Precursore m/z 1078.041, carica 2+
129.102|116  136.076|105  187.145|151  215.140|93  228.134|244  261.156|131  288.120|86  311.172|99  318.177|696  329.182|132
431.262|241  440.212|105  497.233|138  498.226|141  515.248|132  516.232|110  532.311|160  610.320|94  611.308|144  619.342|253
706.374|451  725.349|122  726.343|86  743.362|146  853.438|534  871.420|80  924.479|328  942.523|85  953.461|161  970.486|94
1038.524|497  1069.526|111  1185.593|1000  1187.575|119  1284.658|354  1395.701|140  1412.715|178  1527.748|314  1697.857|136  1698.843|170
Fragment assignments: 129.102 [y1-18]; 187.145 [internal TI-28]; 215.140 [internal TI]; 228.134 [b2]; 261.156 [y3]; 288.120 [internal TEG]; 311.172 [b3-18]; 318.177 [y4]; 329.182 [b3]; 431.262 [y5]; 440.212 [b4-18]; 497.233 [b5-18]; 498.226 [b5-17]; 515.248 [b5]; 532.311 [y6]; 610.320 [b6-18]; 611.308 [b6-17]; 619.342 [y7]; 706.374 [y8]; 725.349 [b7-18]; 743.362 [b7]; 853.438 [y9]; 871.420 [b8]; 924.479 [y10]; 953.461 [b9-17]; 970.486 [b9]; 1038.524 [y11]; 1069.526 [parent-17^2+]; 1185.593 [y12]; 1284.658 [y13]; 1395.701 [y14-17]; 1412.715 [y14]; 1527.748 [y15]; 1697.857 [y17]
Best match: LNTEGLDQVFNAFSSTIGGGK (firm, 99%)
PTMs: none
Elemental formula: C94H147N25O33
Calculated monoisotopic mass: 2154.0593 Da
Bond coverage: 17 of 20
From protein: Putative cysteine ligase BshC (bshC, F0RH24)
Protein positions: 169-189

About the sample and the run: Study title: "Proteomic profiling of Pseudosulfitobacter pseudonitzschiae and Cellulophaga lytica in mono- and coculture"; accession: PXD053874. Species in the dataset: Cellulophaga lytica and Pseudosulfitobacter pseudonitzschiae. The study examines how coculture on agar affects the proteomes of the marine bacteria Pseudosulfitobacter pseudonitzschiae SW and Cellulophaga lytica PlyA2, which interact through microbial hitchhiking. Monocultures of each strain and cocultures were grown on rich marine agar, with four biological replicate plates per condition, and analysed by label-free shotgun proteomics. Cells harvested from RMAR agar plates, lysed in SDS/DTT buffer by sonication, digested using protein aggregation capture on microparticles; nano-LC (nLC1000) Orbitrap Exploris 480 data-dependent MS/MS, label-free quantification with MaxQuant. Conditions of this sample: material: cells from agar colonies; medium: RMAR agar (1.2% agar). Protein digestion was performed with trypsin. Fragmentation was carried out by HCD, with Orbitrap Exploris 480 as the instrument.